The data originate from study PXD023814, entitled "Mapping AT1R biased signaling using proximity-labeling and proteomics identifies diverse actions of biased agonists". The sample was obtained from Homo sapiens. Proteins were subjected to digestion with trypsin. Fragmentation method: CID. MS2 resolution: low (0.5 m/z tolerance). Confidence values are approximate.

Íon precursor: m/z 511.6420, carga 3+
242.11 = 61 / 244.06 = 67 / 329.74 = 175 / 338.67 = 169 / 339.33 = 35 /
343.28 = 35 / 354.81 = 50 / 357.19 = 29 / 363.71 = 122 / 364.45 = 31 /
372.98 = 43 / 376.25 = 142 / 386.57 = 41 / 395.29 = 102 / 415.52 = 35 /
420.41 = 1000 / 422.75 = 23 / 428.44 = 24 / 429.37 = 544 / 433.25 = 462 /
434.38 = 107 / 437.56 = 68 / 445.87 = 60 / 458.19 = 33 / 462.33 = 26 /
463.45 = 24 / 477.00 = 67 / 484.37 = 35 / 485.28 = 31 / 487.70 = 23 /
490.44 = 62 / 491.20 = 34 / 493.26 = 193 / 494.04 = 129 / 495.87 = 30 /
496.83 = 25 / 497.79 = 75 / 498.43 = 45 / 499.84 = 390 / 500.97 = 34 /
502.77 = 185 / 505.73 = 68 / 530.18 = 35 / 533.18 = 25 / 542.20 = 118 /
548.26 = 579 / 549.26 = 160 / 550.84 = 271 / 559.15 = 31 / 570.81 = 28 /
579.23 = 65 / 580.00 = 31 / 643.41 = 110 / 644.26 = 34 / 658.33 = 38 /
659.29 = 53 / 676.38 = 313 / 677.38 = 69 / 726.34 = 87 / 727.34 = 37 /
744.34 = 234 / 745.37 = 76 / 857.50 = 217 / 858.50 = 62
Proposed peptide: (tmt)-VNVTTLQDGK(tmt) (prob. 0.99)
Monoisotopic mass: 1531.8976 Da
Precursor error: +4.3 ppm
Bond coverage: 6 of 9
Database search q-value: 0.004
Protein: DNA excision repair protein ERCC-6-like (ERCC6L, Q2NKX8)
Protein positions: 794-803
Residues the ladder does not order: V1-T4
Annotation: y1 (376.25) | y2 (433.25) | y3 (548.26) | y4 (676.38) | y4^2 (338.67) | y5^2 (395.29) | y6^2 (445.87) | b4 (643.41) | b5 (744.34) | b6 (857.50) | b6^2 (429.37) | b7^2 (493.26) | b8^2 (550.84) | y4-18 (658.33) | y4-17 (659.29) | b5-18^2 (363.71) | b6-18^2 (420.41) | y2 13C (434.38) | y3 13C (549.26) | b4 13C (644.26) | y4 13C (677.38) | b5 13C (745.37) | b6 13C (858.50)